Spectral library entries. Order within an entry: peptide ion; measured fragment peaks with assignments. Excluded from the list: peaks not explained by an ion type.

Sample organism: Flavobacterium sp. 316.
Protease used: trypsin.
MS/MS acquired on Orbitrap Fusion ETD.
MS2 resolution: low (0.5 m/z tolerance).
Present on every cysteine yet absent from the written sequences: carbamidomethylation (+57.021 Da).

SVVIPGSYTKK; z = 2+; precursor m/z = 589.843
129.2 31 y1-H2O+; 147.1 23 y1+;
159.1 54 a2+; 187.1 100 b2+;
257.2 13 y2-H2O+; 286.2 62 b3+;
376.3 16 y3+; 391.0 12 y7++;
780.5 65 y7+; 781.5 38 y7+ isotope;
893.6 10 y8+; 992.7 10 y9+
Estimated probability: 0.99

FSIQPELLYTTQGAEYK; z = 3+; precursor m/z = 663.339
129.1 24 y1-H2O+; 136.1 100 immonium Y;
147.1 22 y1+; 207.2 11 a2+;
235.2 16 b2+; 310.2 28 y2+;
330.2 19 b3-H2O+; 421.3 11 y3-H2O+;
476.3 22 b4+; 567.3 28 y5+;
695.4 17 y6+; 702.4 10 b6+;
796.4 28 y7+; 797.4 17 y7+ isotope;
815.5 13 b7+; 897.5 32 y8+;
898.4 13 y8+ isotope; 1060.5 20 y9+;
1061.5 11 y9+ isotope
Estimated probability: 0.99

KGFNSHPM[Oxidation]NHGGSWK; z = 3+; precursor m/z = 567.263
129.1 100 y1-H2O+; 147.1 50 y1+;
159.1 64 immonium W; 333.3 21 y2+ or b3+;
408.9 13 b11+++; 506.5 77 b9-H2O++ or y9-H2O++;
515.5 51 y9++ or b9++; 534.4 29 y5+ or b5+;
643.4 27 a6+; 653.5 21 b6-H2O+ or y6-H2O+;
671.4 42 y6+ or b6+; 777.5 14 b14++ or y14-H2O++;
785.5 18 y7+; 786.8 41 y14++;
1029.5 24 y9+ or b9+
Estimated probability: 0.99

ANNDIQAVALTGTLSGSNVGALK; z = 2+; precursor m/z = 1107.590
147.2 43 y1+; 186.2 67 b2+;
242.2 52 y2-H2O+; 388.2 69 y4+;
415.2 100 b4+; 487.3 43 y5+;
511.2 47 b5-NH3+; 656.3 58 b6+;
688.5 42 y7+; 727.4 41 b7+;
745.4 90 y8+; 746.4 50 y8+ isotope;
832.6 50 y9+; 993.5 53 b10-NH3+;
1103.6 46 y12+; 1204.6 79 y13+;
1205.7 52 y13+ isotope; 1388.8 59 y15+
Estimated probability: 0.99

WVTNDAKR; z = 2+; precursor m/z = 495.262
158.1 12 y1-NH3+; 175.2 25 y1+;
258.2 96 a2+; 269.1 11 b2-NH3+;
286.2 13 b2+; 352.9 4 y6++;
357.3 5 y3-NH3+; 374.3 23 y3+;
402.4 6 y7++; 489.4 8 y4+;
603.3 19 y5+; 604.3 6 y5+ isotope;
687.4 8 b6+; 704.4 100 y6+;
705.5 43 y6+ isotope; 803.5 24 y7+;
815.5 10 b7+
Estimated probability: 0.99

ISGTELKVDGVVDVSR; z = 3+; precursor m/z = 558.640
173.2 100 a2+; 175.3 28 y1+;
201.2 64 b2+; 262.3 18 y2+;
361.3 73 y3+; 362.3 14 y3+ isotope;
476.3 53 y4+; 575.5 49 y5+;
601.3 26 b6+; 656.5 16 y6-H2O+;
701.4 24 a7+; 731.4 84 y7+;
732.5 15 y7+ isotope; 737.6 41 y14++;
781.2 83 y15++
Estimated probability: 0.99